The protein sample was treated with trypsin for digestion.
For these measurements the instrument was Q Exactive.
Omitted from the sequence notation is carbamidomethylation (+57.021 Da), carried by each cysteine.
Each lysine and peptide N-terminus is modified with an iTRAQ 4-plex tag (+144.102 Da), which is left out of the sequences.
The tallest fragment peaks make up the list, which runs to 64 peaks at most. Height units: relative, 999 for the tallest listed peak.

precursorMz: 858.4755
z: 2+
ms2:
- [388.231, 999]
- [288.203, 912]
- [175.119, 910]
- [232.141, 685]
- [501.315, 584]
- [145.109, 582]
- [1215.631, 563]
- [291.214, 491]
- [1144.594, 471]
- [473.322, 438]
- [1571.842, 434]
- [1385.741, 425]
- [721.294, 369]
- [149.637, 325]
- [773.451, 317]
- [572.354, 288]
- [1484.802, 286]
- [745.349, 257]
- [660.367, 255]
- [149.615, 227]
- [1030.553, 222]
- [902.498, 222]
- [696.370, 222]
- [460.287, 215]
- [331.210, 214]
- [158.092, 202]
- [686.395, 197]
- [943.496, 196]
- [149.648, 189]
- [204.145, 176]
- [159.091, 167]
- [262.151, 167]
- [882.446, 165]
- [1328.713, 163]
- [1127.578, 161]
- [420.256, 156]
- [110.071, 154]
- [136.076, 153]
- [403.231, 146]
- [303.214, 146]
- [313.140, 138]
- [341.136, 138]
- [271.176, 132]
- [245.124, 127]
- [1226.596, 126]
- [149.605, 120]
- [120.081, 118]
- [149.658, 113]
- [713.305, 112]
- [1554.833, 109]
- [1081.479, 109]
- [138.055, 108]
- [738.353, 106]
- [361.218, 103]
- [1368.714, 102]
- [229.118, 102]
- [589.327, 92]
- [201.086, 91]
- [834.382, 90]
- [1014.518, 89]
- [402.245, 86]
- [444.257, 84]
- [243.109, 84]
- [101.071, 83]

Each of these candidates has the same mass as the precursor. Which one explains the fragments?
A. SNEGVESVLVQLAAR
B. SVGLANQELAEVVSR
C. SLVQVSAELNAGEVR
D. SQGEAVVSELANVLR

The answer is B. The counts of b and y ions that match are 3 for A, 21 for B, 6 for C and 8 for D.

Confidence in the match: very strong
Peak assignments: Q immonium (101.071), cleaved tag (145.109), y1-NH3 (158.092), y1 (175.119), AE internal (201.086), a1 (204.145), EV internal (229.118), b1 (232.141), NQ internal (243.109), y2-NH3 (245.124), y2 (262.151), a2 (303.214), b2 (331.210), y3 (361.218), b3 (388.231), y4 (460.287), a4 (473.322), b4 (501.315), b5 (572.354), y5 (589.327), y6 (660.367), b6 (686.395), y7 (773.451), y8 (902.498), b8 (943.496), y9 (1030.553), y10-NH3 (1127.578), y10 (1144.594), y11 (1215.631), y12 (1328.713), y13-NH3 (1368.714), y13 (1385.741), y14 (1484.802)